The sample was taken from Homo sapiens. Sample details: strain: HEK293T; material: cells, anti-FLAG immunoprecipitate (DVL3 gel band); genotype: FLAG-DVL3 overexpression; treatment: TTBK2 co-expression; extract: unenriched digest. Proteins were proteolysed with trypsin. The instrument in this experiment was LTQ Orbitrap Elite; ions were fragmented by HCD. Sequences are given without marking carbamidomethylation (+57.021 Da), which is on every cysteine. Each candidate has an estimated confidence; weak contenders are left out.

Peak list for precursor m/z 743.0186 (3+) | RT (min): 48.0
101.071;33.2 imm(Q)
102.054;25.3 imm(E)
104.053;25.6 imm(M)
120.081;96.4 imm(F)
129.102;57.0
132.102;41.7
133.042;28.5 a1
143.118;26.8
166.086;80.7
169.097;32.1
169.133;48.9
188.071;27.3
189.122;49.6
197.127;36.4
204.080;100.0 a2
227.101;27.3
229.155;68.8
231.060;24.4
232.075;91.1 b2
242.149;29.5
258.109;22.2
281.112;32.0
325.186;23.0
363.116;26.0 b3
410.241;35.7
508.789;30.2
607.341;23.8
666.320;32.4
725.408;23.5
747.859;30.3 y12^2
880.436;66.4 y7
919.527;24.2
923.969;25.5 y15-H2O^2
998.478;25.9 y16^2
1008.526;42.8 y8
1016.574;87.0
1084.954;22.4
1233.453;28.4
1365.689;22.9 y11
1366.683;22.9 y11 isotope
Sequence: CAMEQIEDEIKGCLDFLR
ID confidence: 75%